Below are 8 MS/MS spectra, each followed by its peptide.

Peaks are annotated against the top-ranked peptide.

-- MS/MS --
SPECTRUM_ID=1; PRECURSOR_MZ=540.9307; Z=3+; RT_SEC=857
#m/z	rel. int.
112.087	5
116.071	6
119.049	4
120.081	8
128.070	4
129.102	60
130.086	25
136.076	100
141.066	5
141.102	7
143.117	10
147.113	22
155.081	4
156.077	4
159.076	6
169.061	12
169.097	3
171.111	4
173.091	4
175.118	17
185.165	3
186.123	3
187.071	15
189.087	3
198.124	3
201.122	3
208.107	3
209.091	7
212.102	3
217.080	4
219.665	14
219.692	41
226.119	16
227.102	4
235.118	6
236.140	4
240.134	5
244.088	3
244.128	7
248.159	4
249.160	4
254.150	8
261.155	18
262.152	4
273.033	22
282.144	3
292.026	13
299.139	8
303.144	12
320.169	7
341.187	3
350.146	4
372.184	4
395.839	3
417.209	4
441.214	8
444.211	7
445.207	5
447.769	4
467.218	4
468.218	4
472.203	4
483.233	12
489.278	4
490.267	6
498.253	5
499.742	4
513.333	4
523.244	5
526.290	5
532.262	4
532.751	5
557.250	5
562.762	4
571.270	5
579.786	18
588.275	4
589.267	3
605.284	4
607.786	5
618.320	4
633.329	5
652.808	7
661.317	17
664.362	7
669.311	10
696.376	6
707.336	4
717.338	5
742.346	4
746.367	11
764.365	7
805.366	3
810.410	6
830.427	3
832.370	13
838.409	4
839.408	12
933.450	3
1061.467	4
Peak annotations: 112.087 is R-NH3 immonium, 129.102 is y1-H2O, 130.086 is y1-NH3, 136.076 is Y immonium, 147.113 is y1, 159.076 is a2, 169.061 is b2-H2O, 187.071 is b2, 244.128 is y2-NH3, 261.155 is y2, 282.144 is b3-H2O, 303.144 is y5++, 350.146 is internal-PHD, 372.184 is y3-NH3, 441.214 is y10+++, 445.207 is b4-H2O, 483.233 is internal-YYR, 490.267 is y4, 498.253 is y8++, 499.742 is b8-H2O++, 571.270 is y9-NH3++, 579.786 is y9++, 605.284 is y5, 607.786 is b10-H2O++, 652.808 is y10-NH3++, 661.317 is y10++, 742.346 is y6, 746.367 is y12++, 764.365 is b6-H2O, 839.408 is y7
Call: EGLYYRPHDTQNK [0.99]
Chemical formula: C71H105N21O23
Calculated mass: 1619.7692 Da
Matched intensity: 50%
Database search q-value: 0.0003

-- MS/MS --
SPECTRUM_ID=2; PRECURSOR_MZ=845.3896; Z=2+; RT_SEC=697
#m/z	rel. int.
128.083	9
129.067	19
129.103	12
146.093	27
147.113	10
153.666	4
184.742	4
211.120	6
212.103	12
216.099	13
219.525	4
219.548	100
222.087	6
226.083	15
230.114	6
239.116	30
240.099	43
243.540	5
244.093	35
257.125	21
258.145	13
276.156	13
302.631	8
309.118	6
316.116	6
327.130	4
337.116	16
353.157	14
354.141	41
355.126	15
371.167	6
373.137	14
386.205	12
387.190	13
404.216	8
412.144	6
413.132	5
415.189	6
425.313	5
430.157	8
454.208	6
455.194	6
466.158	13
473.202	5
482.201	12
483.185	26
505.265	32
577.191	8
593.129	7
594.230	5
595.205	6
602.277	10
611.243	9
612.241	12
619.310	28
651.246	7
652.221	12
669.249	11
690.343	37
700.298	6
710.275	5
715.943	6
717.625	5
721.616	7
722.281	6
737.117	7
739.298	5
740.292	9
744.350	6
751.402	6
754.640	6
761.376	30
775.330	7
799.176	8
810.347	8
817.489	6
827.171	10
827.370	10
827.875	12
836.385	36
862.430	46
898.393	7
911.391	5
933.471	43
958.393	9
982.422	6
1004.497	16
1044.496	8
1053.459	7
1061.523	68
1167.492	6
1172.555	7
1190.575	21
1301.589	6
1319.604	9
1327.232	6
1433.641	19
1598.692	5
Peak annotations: 129.067 is internal-GA, 129.103 is y1-H2O, 147.113 is y1, 212.103 is internal-TQ-H2O, 216.099 is internal-NT, 226.083 is internal-NE-H2O, 230.114 is internal-TQ, 239.116 is b2-H2O, 240.099 is b2-NH3, 244.093 is internal-NE, 257.125 is b2, 258.145 is y2-H2O, 276.156 is y2, 316.116 is internal-EEG, 353.157 is b3-H2O, 354.141 is b3-NH3, 355.126 is internal-NEE-H2O, 371.167 is b3, 373.137 is internal-NEE, 386.205 is y3-H2O, 387.190 is y3-NH3, 404.216 is y3, 430.157 is internal-NEEG, 473.202 is internal-NTQE, 482.201 is b4-H2O, 483.185 is b4-NH3, 505.265 is y4, 602.277 is y5-NH3, 611.243 is b5-H2O, 619.310 is y5, 669.249 is b6-NH3, 690.343 is y6, 739.298 is b7-H2O, 740.292 is b7-NH3, 744.350 is y7-NH3, 761.376 is y7, 810.347 is b8-H2O, 836.385 is prec-H2O++, 862.430 is y8, 911.391 is b9-H2O, 933.471 is y9, 982.422 is b10-H2O, 1004.497 is y10, 1044.496 is y11-NH3, 1053.459 is b11-H2O, 1061.523 is y11, 1167.492 is b12-H2O, 1172.555 is y12-H2O, 1190.575 is y12, 1301.589 is y13-H2O, 1319.604 is y13, 1433.641 is y14
Call: QQNEEGAATAANTQEK [0.99]
Chemical formula: C66H108N22O30
Calculated mass: 1688.7602 Da
Matched intensity: 68%
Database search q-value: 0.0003

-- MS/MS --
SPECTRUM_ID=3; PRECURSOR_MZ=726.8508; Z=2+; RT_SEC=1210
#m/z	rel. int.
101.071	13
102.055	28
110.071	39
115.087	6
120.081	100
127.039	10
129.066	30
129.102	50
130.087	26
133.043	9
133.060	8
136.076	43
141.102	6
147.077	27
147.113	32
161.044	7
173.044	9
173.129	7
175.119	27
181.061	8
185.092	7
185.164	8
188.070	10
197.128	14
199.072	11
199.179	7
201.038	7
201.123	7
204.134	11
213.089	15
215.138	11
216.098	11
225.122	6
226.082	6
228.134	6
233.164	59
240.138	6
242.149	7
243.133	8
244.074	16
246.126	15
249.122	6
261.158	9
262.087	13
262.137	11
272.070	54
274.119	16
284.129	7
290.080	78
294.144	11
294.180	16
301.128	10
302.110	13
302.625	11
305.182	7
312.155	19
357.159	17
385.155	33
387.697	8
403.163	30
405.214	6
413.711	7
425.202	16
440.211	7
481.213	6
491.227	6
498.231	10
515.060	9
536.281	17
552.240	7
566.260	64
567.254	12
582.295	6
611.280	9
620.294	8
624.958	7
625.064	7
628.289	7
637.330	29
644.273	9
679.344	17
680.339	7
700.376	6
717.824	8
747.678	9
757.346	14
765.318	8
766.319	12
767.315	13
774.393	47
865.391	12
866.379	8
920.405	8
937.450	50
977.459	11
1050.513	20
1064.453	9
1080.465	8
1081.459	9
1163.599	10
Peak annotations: 101.071 is Q immonium, 102.055 is a1, 110.071 is H immonium, 120.081 is F immonium, 129.102 is y1-H2O, 130.087 is y1-NH3, 133.043 is C(cam) immonium, 136.076 is Y immonium, 147.113 is y1, 216.098 is internal-TN, 246.126 is internal-C(cam)I-CO, 262.087 is a2, 272.070 is b2-H2O, 274.119 is internal-C(cam)I, 290.080 is b2, 294.180 is y2, 301.128 is internal-YH, 385.155 is b3-H2O, 387.697 is y6++, 403.163 is b3, 405.214 is y3-NH3, 481.213 is internal-HTNQ, 491.227 is internal-TNQF, 498.231 is b4-H2O, 536.281 is y4, 637.330 is y5, 774.393 is y6, 937.450 is y7
Call: EC(cam)IIYHTNQFK [0.99]
Chemical formula: C65H97N17O19S
Calculated mass: 1451.6867 Da
Matched intensity: 48%
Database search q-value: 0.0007

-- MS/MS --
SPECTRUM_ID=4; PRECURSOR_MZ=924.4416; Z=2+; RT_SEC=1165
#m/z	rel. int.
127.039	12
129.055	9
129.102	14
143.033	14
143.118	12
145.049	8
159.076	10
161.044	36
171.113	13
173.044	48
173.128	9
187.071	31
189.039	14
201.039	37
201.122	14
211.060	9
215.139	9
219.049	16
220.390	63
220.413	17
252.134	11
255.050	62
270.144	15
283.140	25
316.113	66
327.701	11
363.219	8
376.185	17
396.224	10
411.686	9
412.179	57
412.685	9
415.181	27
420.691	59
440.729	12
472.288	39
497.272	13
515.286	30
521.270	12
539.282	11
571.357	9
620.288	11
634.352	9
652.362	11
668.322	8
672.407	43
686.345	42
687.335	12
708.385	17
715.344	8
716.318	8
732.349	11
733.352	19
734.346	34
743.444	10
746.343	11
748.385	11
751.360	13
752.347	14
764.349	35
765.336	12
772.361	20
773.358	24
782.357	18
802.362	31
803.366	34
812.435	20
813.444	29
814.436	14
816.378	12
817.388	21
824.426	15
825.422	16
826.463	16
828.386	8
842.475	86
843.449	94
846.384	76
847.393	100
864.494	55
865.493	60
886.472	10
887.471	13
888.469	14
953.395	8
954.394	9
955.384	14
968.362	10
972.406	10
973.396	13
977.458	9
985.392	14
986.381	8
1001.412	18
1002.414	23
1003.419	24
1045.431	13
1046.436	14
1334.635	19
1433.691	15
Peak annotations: 129.102 is y1-H2O, 159.076 is a2, 187.071 is b2, 316.113 is b3, 415.181 is b4, 620.288 is y5, 748.385 is y6, 843.449 is y7-H2O, 1334.635 is y11
Call: DAEVVTNEEIKNETEK [0.90]
Chemical formula: C76H126N20O33
Calculated mass: 1846.8796 Da
Matched intensity: 13%
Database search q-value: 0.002

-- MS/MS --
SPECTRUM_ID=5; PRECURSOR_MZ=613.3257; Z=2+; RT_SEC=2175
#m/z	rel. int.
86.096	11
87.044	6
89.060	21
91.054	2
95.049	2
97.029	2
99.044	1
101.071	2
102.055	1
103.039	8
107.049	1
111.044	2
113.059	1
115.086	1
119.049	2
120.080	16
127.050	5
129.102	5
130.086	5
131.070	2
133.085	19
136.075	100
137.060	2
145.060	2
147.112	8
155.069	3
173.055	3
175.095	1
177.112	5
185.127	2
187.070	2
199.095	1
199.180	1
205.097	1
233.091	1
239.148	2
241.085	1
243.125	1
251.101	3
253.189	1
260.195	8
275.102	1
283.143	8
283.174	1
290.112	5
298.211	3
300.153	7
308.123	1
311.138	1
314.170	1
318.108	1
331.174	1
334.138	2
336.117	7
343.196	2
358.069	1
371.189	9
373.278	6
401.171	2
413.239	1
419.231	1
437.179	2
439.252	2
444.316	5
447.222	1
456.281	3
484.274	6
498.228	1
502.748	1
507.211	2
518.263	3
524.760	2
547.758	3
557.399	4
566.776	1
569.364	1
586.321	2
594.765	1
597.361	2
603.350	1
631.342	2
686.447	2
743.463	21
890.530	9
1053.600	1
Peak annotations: 86.096 is L/I immonium, 102.055 is E immonium, 120.080 is F immonium, 129.102 is y1-H2O, 130.086 is y1-NH3, 136.075 is Y immonium, 145.060 is a2, 147.112 is y1, 173.055 is b2, 185.127 is internal-LA, 187.070 is internal-GE, 205.097 is internal-FG, 260.195 is y2, 283.143 is internal-YF-CO, 298.211 is internal-LAL, 300.153 is internal-GEL, 308.123 is a3, 311.138 is internal-YF, 314.170 is internal-ELA, 318.108 is b3-H2O, 334.138 is internal-FGE, 336.117 is b3, 371.189 is internal-GELA, 373.278 is y3, 444.316 is y4, 447.222 is internal-FGEL, 557.399 is y5, 686.447 is y6, 743.463 is y7, 890.530 is y8, 1053.600 is y9
Call: GDYFGELALLK [0.99]
Chemical formula: C58H88N12O17
Calculated mass: 1224.6390 Da
Matched intensity: 62%
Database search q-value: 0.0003

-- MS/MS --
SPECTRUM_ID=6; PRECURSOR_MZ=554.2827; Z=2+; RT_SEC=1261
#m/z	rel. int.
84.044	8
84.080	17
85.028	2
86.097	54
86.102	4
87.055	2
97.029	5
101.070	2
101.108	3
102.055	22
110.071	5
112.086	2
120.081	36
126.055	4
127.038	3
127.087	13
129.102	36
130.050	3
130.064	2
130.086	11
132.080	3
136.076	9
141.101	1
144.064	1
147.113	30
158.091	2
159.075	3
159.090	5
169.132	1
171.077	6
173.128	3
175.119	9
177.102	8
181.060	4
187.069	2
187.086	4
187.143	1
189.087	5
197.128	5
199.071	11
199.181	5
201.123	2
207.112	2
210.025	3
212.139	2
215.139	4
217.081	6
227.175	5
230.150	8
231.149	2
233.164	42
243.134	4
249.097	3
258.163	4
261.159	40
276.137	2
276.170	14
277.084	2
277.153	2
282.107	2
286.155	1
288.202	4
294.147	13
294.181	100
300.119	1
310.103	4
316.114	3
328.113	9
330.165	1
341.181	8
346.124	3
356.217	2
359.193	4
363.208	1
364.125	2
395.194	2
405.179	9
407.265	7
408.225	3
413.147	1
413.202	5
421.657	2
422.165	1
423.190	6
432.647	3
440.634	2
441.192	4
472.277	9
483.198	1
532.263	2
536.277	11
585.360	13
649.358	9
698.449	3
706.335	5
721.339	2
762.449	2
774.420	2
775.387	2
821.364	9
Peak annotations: 84.044 is E-H2O immonium, 84.080 is K-NH3 immonium, 86.097 is L/I immonium, 101.108 is K immonium, 102.055 is a1, 129.102 is y1-H2O, 130.086 is y1-NH3, 147.113 is y1, 189.087 is a2, 199.071 is b2-H2O, 217.081 is b2, 230.150 is y2-CH4SO, 276.137 is y2-H2O, 294.147 is y2, 328.113 is b3-H2O, 330.165 is internal-SEI, 346.124 is b3, 356.217 is internal-EIL, 359.193 is y3-CH4SO, 405.179 is y3-H2O, 423.190 is y3, 441.192 is b4-H2O, 472.277 is y4-CH4SO, 536.277 is y4, 585.360 is y5-CH4SO, 649.358 is y5, 762.449 is y6
Call: ESEILLEM(ox)K [0.99]
Chemical formula: C47H82N10O18S
Calculated mass: 1106.5529 Da
Matched intensity: 40%
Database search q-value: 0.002

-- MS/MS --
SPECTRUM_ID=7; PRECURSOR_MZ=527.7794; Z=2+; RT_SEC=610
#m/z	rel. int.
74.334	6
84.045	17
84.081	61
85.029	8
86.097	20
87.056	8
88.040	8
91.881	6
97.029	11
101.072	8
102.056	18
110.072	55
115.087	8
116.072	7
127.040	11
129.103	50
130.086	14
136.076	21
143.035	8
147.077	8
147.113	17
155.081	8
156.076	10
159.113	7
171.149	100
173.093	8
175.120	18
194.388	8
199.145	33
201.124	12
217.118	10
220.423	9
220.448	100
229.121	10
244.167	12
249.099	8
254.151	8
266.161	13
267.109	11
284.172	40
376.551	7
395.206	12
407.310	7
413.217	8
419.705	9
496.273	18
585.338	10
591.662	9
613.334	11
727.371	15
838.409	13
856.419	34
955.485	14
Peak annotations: 84.045 is E-H2O immonium, 84.081 is K-NH3 immonium, 86.097 is L/I immonium, 87.056 is N immonium, 102.056 is E immonium, 110.072 is H immonium, 129.103 is y1-H2O, 130.086 is y1-NH3, 147.113 is y1, 171.149 is a2, 199.145 is b2, 201.124 is internal-SI, 229.121 is internal-VE, 249.099 is internal-EH-H2O, 266.161 is y2-H2O, 267.109 is internal-EH, 284.172 is y2, 395.206 is y3-H2O, 413.217 is y3, 419.705 is y7-H2O++, 613.334 is y5, 727.371 is y6, 838.409 is y7-H2O, 856.419 is y7, 955.485 is y8
Call: VVENSIEHK [0.99]
Chemical formula: C45H75N13O16
Calculated mass: 1053.5455 Da
Matched intensity: 63%
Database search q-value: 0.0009

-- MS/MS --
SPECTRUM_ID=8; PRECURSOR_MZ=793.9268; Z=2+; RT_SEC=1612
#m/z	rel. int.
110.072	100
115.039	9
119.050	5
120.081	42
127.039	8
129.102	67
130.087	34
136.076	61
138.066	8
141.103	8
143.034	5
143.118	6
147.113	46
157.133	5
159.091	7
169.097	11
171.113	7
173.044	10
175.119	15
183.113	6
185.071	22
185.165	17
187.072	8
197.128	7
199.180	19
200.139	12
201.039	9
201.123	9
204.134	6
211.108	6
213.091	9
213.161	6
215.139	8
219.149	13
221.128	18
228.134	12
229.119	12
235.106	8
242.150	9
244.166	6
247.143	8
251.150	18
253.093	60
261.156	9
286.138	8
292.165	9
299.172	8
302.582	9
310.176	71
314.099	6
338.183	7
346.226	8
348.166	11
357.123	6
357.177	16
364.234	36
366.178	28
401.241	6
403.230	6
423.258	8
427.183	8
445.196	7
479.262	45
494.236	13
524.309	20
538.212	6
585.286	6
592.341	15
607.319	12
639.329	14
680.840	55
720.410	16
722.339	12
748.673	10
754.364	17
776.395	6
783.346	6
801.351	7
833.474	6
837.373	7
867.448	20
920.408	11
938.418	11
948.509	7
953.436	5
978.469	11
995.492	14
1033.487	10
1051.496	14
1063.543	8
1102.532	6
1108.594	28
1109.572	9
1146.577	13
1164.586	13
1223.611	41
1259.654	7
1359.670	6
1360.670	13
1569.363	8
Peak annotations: 110.072 is H immonium, 129.102 is y1-H2O, 130.087 is y1-NH3, 136.076 is Y immonium, 147.113 is y1, 197.128 is internal-TI-H2O, 199.180 is a2, 201.123 is internal-DI-CO, 215.139 is internal-TI, 229.119 is internal-DI, 242.150 is internal-IQ, 251.150 is internal-LH, 253.093 is internal-HD, 292.165 is y2-H2O, 310.176 is y2, 346.226 is b3-H2O, 357.177 is internal-DIQ, 364.234 is b3, 366.178 is internal-LHD, 423.258 is y3, 445.196 is internal-LDDT, 479.262 is b4, 494.236 is internal-HDIQ, 524.309 is y4, 592.341 is b5, 639.329 is y5, 680.840 is y11++, 720.410 is b6, 754.364 is y6, 833.474 is b7, 867.448 is y7, 948.509 is b8, 978.469 is y8-NH3, 995.492 is y8, 1063.543 is b9, 1108.594 is y9, 1146.577 is b10-H2O, 1164.586 is b10, 1223.611 is y10, 1259.654 is b11-H2O, 1360.670 is y11
Call: ILHDIQLDDTIYK [0.99]
Chemical formula: C72H115N17O23
Calculated mass: 1585.8352 Da
Matched intensity: 65%
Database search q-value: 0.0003

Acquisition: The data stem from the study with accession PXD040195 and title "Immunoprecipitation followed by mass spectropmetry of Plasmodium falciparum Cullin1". Biological source: Plasmodium falciparum 3D7. Immunoprecipitation–mass spectrometry was used to identify interacting partners of Plasmodium falciparum cullin-1. GFP-Trap pull-downs from parasites expressing endogenously GFP-tagged PfCullin-1 were compared with pull-downs from a GFP-expressing control line, in three independent experiments. Saponin-isolated parasites lysed in NP-40 buffer; GFP-Trap immunoprecipitation; SDS elution, short SDS-PAGE stacking, in-gel trypsin digestion; LC-MS/MS on Q Exactive HF with HCD fragmentation. Conditions of this sample: material: parasite lysate (asexual erythrocytic stages); genotype: GFP-expressing control; treatment: GFP-Trap immunoprecipitation; time: asynchronous culture; medium: RPMI 1640-albumax with human erythrocytes; extract: GFP-Trap eluate, in-gel tryptic digest. Cleaved with trypsin. The instrument was Q Exactive HF, and the fragmentation method was HCD.